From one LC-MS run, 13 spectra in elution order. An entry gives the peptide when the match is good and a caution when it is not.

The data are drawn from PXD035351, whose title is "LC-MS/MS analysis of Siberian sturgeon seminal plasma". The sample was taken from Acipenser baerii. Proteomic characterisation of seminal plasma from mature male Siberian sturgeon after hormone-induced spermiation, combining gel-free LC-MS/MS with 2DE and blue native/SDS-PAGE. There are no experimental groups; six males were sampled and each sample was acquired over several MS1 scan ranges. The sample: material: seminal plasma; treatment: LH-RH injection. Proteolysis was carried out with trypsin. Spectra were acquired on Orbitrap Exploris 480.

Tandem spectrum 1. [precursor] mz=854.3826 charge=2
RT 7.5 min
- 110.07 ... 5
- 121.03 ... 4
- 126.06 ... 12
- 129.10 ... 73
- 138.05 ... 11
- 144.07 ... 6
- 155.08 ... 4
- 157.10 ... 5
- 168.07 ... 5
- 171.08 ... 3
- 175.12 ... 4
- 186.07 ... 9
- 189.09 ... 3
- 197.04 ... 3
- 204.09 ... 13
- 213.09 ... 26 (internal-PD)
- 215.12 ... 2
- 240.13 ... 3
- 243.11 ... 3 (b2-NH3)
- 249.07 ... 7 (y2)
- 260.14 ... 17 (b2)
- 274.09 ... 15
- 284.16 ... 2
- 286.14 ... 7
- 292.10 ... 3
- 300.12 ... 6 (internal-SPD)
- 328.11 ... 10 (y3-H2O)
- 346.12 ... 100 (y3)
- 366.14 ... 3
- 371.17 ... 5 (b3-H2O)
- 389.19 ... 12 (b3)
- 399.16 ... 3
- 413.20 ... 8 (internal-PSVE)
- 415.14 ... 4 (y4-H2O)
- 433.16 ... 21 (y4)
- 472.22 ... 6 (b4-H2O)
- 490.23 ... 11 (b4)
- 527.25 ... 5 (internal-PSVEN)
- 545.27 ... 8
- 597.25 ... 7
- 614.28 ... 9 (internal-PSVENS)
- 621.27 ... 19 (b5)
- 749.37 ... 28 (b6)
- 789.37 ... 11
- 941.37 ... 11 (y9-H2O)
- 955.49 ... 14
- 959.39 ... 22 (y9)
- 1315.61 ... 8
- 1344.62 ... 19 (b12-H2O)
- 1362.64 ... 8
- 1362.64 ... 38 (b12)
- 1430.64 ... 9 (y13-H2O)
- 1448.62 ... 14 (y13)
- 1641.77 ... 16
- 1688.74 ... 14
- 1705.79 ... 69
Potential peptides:
1. MKETMKPSVENSPDD, 0.99
PTMs: none | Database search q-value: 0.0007 | Specificity: one end was not made by the enzyme | Order not shown by the fragments: M1-K2, P7-N11

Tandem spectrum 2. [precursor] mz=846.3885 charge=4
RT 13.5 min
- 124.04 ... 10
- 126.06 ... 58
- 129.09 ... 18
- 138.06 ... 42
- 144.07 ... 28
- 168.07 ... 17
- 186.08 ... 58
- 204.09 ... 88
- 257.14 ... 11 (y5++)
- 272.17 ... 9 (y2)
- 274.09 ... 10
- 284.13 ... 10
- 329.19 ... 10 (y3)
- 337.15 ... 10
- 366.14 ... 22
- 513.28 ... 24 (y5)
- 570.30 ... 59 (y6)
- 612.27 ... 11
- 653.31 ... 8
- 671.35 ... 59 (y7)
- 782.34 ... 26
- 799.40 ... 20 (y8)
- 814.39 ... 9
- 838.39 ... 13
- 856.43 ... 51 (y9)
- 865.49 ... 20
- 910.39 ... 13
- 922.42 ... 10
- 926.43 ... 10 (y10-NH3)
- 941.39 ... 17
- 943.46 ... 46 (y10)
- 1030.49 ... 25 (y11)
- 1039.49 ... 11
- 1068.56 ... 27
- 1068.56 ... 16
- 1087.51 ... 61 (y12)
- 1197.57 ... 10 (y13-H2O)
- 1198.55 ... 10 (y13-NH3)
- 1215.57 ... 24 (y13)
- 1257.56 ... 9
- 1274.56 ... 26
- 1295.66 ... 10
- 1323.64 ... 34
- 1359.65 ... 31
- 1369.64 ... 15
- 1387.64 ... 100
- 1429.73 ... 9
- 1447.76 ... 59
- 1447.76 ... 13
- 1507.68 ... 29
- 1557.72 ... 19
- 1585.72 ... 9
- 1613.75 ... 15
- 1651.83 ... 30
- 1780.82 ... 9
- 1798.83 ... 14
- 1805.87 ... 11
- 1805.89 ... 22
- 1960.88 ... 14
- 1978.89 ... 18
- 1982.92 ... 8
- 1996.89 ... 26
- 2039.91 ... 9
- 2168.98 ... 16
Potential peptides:
1. GMKGLRGHSGMQ(deam)GLPGPSGSSGEQGSSGQTGPSGPR isolated at M+1, 0.80
2. other, 0.20

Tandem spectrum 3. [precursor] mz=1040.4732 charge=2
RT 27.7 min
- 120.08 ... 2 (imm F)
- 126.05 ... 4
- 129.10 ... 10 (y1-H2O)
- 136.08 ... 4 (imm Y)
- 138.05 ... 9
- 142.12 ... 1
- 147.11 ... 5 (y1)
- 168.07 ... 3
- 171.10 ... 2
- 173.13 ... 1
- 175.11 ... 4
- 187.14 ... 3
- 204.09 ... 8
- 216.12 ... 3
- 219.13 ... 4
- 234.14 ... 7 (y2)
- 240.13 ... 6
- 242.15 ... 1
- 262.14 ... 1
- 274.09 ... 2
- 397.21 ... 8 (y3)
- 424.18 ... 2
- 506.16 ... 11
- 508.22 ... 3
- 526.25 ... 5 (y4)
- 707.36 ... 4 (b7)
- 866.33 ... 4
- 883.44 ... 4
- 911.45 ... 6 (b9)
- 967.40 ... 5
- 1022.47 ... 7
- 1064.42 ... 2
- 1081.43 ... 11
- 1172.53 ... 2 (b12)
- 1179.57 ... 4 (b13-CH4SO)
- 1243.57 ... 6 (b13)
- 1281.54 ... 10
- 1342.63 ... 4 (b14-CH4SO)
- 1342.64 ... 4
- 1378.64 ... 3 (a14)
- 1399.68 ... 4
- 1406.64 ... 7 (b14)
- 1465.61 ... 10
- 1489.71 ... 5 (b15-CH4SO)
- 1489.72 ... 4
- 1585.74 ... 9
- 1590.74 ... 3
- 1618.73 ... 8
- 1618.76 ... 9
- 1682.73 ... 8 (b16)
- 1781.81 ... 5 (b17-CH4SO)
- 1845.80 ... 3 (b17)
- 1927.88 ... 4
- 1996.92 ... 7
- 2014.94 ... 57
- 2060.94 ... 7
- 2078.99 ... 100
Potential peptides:
1. GREGHVAGFGM(ox)GAYFEYSK isolated at M+1, 0.99
PTMs: oxidation on M11 | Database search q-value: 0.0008 | Order not shown by the fragments: G1-A7, G8-F9, G10-G12

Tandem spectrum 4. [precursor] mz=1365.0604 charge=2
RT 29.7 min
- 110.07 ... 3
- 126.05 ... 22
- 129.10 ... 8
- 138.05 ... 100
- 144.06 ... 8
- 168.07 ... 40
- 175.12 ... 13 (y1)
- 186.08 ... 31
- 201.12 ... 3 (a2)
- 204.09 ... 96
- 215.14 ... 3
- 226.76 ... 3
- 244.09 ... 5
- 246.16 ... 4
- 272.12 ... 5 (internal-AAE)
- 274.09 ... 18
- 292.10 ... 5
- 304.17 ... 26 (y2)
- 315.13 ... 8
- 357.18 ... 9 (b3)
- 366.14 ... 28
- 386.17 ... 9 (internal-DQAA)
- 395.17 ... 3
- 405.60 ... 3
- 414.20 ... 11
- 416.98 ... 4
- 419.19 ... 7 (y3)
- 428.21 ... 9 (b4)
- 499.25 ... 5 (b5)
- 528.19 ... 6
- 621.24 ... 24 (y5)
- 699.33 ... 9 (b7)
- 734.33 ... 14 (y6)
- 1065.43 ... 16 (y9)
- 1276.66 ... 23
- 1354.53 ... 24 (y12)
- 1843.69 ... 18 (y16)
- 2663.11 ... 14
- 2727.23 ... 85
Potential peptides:
1. IDQAAEASVDENMSSDSEDISDDER isolated at M+1, 0.99
PTMs: none | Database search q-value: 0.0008 | Order not shown by the fragments: I1-Q3, E6-A7, S8-V9, D10-M13, S14-D16, S17-D19, S21-D22

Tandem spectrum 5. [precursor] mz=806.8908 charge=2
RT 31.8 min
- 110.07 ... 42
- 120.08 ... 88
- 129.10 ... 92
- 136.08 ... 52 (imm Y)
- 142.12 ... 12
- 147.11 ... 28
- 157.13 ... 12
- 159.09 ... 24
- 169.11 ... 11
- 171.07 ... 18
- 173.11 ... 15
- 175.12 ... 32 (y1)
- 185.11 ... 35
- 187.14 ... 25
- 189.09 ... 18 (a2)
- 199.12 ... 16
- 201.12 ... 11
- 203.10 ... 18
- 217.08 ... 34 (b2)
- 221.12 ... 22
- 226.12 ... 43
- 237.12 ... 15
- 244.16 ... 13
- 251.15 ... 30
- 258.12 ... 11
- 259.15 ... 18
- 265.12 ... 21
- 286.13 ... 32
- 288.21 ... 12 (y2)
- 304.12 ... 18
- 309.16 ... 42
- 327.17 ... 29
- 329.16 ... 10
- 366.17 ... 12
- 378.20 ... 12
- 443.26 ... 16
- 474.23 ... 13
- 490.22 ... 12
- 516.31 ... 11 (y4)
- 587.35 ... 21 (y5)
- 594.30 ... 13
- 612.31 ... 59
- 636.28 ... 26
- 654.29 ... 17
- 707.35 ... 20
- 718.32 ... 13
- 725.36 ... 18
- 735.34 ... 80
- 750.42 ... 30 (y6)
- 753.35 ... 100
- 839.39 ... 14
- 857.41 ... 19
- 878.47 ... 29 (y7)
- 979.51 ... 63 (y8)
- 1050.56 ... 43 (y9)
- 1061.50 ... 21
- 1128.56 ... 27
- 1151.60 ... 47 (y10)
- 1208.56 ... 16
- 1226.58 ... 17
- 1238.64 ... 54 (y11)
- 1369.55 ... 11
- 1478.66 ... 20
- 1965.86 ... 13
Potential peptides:
1. SESASTATQYAVELR, 0.99
PTMs: none | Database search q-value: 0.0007 | Specificity: one end was not made by the enzyme | Order not shown by the fragments: S1-E2, S3-A4, V12-E13

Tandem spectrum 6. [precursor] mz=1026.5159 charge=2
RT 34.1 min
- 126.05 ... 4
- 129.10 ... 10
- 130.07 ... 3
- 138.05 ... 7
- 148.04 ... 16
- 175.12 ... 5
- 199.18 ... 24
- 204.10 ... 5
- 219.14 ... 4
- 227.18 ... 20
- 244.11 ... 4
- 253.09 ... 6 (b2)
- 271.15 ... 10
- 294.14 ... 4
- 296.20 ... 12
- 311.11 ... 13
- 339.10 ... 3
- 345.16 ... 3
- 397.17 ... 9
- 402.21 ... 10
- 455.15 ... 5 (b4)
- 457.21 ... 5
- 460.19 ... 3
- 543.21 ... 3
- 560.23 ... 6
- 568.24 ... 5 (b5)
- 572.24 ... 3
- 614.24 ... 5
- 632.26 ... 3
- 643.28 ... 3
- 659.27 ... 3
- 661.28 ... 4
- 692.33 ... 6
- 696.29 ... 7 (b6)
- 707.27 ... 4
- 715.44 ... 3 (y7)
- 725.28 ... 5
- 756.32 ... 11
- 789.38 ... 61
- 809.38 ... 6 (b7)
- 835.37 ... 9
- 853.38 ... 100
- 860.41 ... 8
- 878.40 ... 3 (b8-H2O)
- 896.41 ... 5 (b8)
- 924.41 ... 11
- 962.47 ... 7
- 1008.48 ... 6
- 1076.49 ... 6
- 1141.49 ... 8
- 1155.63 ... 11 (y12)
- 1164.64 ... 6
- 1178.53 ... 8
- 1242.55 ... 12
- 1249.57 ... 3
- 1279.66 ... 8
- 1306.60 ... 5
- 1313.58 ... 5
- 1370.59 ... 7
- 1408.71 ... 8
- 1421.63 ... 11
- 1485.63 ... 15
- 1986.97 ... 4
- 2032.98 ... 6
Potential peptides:
1. DHSDIQLSPGSQAGPILTSK isolated at M+1, 0.75
2. other, 0.25

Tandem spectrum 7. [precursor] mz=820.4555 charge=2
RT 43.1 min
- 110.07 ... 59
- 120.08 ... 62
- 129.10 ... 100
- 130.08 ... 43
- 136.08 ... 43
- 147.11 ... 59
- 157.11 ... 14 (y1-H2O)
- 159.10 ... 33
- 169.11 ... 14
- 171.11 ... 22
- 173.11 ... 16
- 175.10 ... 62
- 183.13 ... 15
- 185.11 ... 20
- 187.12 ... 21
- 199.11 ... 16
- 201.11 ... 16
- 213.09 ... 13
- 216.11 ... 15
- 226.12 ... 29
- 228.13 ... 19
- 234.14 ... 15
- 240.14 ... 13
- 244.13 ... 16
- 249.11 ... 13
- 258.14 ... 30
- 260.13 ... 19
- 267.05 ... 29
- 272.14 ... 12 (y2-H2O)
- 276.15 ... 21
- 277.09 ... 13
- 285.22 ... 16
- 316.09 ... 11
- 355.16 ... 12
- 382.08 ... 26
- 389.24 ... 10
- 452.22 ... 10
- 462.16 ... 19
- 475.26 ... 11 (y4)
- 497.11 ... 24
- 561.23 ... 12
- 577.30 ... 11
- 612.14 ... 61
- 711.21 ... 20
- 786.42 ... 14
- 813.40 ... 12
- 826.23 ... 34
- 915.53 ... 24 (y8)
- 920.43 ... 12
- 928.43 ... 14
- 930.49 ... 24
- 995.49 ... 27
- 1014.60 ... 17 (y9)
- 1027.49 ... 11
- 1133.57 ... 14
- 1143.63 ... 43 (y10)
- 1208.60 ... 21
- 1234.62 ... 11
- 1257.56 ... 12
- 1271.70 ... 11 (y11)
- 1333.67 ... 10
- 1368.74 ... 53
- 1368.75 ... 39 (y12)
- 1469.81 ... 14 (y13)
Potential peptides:
1. AVTPQEVEVLVGKDR, 0.85
2. other, 0.15
PTMs: none | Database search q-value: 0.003 | Specificity: one end was not made by the enzyme | Order not shown by the fragments: A1-V2, E8-V11, G12-R15

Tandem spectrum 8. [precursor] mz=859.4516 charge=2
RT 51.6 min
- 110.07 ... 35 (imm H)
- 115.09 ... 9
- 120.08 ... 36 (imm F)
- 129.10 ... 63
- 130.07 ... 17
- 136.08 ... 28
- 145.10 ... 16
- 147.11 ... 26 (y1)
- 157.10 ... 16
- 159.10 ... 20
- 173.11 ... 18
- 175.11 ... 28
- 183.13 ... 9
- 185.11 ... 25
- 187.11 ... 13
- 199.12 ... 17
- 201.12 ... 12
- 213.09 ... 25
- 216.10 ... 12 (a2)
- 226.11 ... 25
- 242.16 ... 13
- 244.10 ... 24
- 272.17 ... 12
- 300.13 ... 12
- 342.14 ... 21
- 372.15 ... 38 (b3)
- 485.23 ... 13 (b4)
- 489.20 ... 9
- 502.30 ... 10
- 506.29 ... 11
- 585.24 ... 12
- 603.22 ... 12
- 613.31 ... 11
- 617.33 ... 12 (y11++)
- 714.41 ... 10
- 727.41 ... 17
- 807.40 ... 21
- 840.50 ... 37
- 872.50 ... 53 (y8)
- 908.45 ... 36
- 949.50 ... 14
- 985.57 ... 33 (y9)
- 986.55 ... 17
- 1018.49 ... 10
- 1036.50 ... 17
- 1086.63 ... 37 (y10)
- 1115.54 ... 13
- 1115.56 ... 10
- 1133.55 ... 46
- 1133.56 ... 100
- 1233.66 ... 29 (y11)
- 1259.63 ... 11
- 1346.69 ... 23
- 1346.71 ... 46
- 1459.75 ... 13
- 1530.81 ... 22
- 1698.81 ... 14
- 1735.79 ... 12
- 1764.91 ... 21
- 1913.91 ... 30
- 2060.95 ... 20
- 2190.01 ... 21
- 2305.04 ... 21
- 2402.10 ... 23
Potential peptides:
1. NEQLM(ox)TISAGFHLLK, 0.85
2. other, 0.15
PTMs: oxidation on M5 | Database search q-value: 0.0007 | Specificity: one end was not made by the enzyme | Order not shown by the fragments: N1-Q3, S8-L14

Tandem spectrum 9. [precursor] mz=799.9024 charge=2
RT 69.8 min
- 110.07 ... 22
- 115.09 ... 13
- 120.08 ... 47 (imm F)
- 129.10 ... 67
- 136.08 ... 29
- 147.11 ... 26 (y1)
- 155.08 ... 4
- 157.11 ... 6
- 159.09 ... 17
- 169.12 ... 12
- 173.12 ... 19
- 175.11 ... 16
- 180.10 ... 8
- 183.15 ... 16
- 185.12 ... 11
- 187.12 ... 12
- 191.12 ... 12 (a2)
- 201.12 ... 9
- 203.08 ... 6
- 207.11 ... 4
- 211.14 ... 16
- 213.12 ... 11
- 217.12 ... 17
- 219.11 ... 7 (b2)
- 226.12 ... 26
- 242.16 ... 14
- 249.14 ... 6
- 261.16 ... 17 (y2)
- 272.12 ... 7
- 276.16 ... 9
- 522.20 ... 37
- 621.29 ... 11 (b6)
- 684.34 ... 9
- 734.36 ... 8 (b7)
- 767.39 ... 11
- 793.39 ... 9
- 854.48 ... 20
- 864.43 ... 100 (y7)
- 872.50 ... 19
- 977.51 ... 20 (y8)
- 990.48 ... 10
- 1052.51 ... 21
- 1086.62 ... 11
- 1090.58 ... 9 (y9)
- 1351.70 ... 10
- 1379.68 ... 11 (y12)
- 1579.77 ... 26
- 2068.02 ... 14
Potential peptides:
1. AFDSSLIPMEFVNK isolated at M+1, 0.99
PTMs: none | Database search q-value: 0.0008 | Order not shown by the fragments: A1-F2, D3-S5, P8-V12

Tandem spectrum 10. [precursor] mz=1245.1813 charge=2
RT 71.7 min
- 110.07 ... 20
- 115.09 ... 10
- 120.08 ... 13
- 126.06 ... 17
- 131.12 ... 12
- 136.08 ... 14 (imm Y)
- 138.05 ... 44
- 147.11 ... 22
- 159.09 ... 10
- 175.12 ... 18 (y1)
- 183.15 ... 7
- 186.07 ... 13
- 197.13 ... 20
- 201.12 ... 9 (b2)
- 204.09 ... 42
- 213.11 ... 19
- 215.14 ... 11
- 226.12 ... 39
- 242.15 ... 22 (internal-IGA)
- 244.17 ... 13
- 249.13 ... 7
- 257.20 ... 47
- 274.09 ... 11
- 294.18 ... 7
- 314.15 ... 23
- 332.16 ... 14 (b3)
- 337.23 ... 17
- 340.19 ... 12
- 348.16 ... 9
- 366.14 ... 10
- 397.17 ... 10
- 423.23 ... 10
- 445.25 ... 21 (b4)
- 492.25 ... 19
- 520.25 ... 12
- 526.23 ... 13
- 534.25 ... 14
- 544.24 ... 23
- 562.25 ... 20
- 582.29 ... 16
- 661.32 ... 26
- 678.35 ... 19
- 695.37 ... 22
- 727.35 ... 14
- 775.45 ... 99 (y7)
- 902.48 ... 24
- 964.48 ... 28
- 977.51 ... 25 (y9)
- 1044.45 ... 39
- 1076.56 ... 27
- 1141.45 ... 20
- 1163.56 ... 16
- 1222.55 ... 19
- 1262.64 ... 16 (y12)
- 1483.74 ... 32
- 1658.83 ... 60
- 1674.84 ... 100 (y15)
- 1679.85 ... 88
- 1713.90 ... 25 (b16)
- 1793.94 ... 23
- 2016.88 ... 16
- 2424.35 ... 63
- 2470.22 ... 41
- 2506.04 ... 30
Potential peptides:
1. VTMIIGAKPW(ox)LADVSDPLYVAGR isolated at M+1, 0.55
2. VTMIIGAKP(ox)WLADVSDPLYVAGR isolated at M+1, 0.10
3. other, 0.35
Localization is not certain.

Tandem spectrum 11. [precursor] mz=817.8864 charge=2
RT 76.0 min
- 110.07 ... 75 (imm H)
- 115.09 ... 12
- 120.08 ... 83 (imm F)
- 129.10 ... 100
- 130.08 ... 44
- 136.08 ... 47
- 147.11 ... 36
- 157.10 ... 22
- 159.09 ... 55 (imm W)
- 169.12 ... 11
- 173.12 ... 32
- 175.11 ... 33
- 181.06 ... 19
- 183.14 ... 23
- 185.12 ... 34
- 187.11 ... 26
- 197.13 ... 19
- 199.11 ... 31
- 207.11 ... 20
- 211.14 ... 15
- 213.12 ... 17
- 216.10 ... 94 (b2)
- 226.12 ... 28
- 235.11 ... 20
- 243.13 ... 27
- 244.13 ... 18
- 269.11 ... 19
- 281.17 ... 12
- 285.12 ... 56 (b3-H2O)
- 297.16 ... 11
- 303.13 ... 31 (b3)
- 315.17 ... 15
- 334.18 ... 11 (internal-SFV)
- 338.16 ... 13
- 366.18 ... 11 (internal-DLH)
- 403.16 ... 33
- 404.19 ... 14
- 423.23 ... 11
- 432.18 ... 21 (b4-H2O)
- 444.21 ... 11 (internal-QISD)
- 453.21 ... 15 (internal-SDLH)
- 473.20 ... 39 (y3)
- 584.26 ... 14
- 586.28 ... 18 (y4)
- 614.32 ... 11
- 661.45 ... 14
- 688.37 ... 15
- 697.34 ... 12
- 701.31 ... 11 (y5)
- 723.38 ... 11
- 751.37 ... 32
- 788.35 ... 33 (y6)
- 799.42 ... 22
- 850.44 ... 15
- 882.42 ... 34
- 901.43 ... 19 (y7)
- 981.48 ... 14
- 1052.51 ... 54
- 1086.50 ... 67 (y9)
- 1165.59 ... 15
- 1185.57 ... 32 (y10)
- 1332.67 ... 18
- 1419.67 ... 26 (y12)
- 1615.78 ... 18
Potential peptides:
1. SQSFVGQISDLHMW, 0.99
PTMs: none | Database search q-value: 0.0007 | Specificity: one end was not made by the enzyme | Order not shown by the fragments: S1-Q2, G6-Q7, H12-W14

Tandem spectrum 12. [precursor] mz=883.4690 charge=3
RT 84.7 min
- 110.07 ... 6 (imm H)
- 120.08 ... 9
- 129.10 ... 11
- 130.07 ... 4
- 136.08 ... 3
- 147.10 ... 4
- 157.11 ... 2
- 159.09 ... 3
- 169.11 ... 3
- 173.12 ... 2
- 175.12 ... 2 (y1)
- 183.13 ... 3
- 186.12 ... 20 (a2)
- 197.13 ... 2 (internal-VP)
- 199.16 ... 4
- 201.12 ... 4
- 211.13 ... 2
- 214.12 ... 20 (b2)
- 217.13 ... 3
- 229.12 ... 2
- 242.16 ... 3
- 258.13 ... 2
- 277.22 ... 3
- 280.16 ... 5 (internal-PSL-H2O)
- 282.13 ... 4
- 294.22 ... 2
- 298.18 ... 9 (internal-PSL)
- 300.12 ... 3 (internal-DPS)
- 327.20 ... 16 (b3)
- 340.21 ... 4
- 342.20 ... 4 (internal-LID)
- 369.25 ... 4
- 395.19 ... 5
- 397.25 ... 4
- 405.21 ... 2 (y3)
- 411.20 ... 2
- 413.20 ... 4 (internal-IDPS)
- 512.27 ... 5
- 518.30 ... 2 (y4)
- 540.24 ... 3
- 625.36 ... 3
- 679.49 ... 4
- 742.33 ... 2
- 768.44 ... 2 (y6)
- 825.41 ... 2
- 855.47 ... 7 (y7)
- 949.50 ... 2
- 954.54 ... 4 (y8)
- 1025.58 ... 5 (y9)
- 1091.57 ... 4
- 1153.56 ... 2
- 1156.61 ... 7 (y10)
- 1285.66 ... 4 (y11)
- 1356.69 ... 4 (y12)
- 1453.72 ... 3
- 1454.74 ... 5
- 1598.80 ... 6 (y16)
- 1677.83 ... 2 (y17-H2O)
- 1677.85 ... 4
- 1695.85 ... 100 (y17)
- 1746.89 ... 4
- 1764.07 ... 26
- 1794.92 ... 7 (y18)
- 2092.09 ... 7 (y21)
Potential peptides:
1. NVLIDPSLVPGGGAAEMAVSHLLTER isolated at M+2, 0.99
PTMs: none | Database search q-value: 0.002 | Order not shown by the fragments: N1-V2, I4-D5, P6-L8, G11-A14, H21-L22, T24-E25

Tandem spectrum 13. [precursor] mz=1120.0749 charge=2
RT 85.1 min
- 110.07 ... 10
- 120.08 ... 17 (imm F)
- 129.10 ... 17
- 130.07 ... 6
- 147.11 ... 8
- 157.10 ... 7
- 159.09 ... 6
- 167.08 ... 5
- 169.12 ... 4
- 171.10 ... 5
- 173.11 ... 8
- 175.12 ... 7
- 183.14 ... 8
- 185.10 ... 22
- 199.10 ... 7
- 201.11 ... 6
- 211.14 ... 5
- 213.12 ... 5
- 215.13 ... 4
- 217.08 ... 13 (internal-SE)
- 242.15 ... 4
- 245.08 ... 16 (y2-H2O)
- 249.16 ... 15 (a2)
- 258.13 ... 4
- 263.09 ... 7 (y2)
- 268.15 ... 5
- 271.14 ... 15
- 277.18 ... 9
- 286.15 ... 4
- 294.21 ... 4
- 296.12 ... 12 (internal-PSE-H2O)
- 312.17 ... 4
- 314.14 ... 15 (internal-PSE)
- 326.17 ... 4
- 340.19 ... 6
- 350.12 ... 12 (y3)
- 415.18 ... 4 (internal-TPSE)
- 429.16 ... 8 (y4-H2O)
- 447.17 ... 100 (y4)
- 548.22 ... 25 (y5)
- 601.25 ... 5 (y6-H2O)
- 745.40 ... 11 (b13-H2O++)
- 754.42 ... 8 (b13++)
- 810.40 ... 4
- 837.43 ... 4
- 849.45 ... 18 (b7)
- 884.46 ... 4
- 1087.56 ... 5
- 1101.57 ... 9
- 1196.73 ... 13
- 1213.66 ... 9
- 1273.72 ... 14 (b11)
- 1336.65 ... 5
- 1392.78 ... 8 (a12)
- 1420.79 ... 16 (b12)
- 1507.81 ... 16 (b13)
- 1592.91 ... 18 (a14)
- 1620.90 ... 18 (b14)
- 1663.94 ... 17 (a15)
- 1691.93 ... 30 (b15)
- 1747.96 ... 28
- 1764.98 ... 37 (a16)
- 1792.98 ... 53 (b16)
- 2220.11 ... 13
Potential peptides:
1. YISDLTRPLTLFSLATPSED, 0.90
PTMs: none | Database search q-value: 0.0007 | Specificity: one end was not made by the enzyme | Order not shown by the fragments: Y1-R7, P8-L11, E19-D20